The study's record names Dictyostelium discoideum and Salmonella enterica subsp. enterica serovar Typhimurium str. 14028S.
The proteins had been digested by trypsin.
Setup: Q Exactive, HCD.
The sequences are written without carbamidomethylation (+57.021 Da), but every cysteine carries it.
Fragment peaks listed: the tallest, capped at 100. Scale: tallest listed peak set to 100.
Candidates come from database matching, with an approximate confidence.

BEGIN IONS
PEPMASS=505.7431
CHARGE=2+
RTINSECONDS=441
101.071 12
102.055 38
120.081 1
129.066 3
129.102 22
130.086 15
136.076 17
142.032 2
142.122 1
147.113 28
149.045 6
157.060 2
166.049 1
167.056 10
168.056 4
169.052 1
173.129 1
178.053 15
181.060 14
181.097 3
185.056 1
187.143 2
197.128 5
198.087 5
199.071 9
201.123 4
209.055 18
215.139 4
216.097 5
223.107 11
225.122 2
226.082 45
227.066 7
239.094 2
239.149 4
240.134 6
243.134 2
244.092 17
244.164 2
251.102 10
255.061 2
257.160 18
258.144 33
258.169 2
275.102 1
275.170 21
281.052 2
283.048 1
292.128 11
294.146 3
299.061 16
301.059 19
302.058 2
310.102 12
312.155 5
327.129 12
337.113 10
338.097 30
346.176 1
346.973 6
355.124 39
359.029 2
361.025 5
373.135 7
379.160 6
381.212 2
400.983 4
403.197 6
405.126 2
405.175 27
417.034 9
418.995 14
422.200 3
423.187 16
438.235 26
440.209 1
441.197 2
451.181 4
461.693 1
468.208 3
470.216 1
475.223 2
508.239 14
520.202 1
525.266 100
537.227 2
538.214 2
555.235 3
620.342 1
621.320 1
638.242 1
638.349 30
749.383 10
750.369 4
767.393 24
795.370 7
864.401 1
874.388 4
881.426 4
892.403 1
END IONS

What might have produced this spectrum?
ENELSYQK 99%

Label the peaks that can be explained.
{"101.071": "immonium Q", "102.055": "a1+", "129.102": "y1-H2O+", "130.086": "y1-NH3+", "136.076": "immonium Y", "147.113": "y1+", "173.129": "internal LS-CO", "201.123": "internal LS", "215.139": "internal EL-CO", "216.097": "a2+", "223.107": "internal SY-CO", "225.122": "internal EL-H2O", "226.082": "b2-H2O+", "227.066": "b2-NH3+", "243.134": "internal EL", "244.092": "b2+", "251.102": "internal SY", "257.160": "y2-H2O+", "258.144": "y2-NH3+", "275.170": "y2+", "292.128": "internal YQ", "355.124": "b3-H2O+", "373.135": "b3+", "379.160": "internal SYQ", "438.235": "y3+", "468.208": "b4-H2O+", "508.239": "y4-NH3+", "525.266": "y4+", "555.235": "b5-H2O+", "620.342": "y5-H2O+", "621.320": "y5-NH3+", "638.349": "y5+", "749.383": "y6-H2O+", "750.369": "y6-NH3+", "767.393": "y6+", "864.401": "y7-NH3+", "881.426": "y7+"}

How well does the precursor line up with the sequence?
Expected m/z 505.7431; deviation 0.0 ppm.

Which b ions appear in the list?
b2 and b3.